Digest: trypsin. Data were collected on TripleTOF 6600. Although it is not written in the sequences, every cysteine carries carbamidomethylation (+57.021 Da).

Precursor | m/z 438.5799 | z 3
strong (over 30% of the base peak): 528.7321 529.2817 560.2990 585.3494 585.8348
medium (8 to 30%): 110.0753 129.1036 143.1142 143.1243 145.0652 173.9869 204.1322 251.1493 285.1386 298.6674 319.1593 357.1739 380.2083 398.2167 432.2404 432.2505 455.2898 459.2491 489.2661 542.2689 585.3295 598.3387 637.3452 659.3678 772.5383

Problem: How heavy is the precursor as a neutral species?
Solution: 1312.718 Da = 3 × (m/z − 1.00728).

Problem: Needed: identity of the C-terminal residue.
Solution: Lysine (K).

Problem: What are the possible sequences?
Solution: GSLFHLVAGLDGK, near certain

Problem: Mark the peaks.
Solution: 560.2990: y6 | 585.8348: y11^2 13C | 319.1593: y3 | 398.2167: int(LFH) | 489.2661: y5 | 585.3295: y11^2 | 659.3678: y7 | 432.2404: y4 | 129.1036: y1-H2O | 204.1322: y2 | 251.1493: int(HL) | 357.1739: int(AGLD) | 542.2689: b5 | 637.3452: b6-H2O

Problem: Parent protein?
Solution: Alpha-L-arabinofuranosidase B arabinose-binding domain-containing protein (CK203_038973, A0A438HLQ2), residues 902 to 914 (shared; other genes: 2).

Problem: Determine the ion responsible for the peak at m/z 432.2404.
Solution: m/z 432.2404 is labelled y4, which refers to the last 4 residues (LDGK), charge 1+.